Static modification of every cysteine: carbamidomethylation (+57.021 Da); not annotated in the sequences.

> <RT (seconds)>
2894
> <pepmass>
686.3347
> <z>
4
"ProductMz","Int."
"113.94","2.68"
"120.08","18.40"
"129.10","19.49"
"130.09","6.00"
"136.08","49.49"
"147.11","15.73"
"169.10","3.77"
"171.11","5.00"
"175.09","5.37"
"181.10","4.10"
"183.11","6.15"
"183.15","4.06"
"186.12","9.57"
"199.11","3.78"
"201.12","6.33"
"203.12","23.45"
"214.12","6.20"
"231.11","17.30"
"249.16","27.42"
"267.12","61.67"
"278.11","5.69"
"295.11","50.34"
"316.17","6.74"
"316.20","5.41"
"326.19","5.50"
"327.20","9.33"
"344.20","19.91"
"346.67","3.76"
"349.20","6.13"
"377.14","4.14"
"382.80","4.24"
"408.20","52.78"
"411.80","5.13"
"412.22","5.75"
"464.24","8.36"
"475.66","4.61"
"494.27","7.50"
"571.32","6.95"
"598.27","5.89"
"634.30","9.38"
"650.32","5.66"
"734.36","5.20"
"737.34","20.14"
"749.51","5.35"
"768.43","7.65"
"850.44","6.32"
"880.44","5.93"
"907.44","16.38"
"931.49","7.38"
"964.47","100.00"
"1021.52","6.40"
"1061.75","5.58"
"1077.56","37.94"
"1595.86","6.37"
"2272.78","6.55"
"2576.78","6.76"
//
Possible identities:
1) SEAATAQREEWKMFIGGLSWDTTK 90%
Modified residues: none | Molecular formula: C121H184N32O39S | Monoisotopic mass: 2741.3119 Da | Explained intensity: 34% | Bonds covered: 9 of 23 | Protein match: Heterogeneous nuclear ribonucleoprotein D0 (HNRNPD, Q14103) | Measured neutral mass: 2741.310 Da | Residues whose order the peaks leave open: S1-F14
Peak labels: 120.08 imm(F), 129.10 y1-H2O, 130.09 y1-NH3, 147.11 y1, 349.20 y3, 464.24 y4, 650.32 y5, 737.34 y6, 850.44 y7, 907.44 y8, 964.47 y9, 1077.56 y10

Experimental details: This sample is of Homo sapiens origin. The technique used to fragment the peptides was HCD.